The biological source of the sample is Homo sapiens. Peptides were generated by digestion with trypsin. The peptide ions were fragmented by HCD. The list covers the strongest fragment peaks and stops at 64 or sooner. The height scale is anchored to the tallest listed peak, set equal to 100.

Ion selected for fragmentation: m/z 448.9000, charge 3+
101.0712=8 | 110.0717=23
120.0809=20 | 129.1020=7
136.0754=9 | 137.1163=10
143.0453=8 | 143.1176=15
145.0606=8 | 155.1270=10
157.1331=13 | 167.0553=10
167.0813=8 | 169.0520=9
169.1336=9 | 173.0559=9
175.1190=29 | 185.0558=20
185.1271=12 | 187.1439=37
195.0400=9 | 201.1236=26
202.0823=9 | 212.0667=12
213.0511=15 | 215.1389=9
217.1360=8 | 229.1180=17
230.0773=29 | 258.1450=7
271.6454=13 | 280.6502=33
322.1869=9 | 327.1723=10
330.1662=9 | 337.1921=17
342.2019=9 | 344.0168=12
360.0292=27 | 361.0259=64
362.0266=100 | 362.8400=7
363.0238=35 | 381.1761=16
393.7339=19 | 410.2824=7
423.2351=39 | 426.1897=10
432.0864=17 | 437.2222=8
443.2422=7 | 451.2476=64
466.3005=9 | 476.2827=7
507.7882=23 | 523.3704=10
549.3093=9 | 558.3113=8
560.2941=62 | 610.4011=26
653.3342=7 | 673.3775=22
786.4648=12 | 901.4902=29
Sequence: DNTIN(+0.98)LIHTFR
Probability correct: 90%
Calculated monoisotopic mass: 1343.6834 Da
Precursor error: -3.9 ppm
Bond coverage: 9 of 10
Protein's organism: Homo sapiens
Precursor neutral mass: 1343.678 Da
Labelled peaks:
110.0717  immonium H
120.0809  immonium F
175.1190  y1
187.1439  internal TI-CO
201.1236  internal IN(+0.98)-CO
202.0823  a2
212.0667  b2-H2O
213.0511  b2-NH3
215.1389  internal TI
229.1180  internal IN(+0.98)
230.0773  b2
271.6454  y4-H2O++
280.6502  y4++
322.1869  y2
330.1662  internal TIN(+0.98)
337.1921  y5++
342.2019  internal IN(+0.98)L
393.7339  y6++
423.2351  y3
451.2476  y7++
507.7882  y8++
549.3093  y9-H2O++
558.3113  y9++
560.2941  y4
673.3775  y5
786.4648  y6
901.4902  y7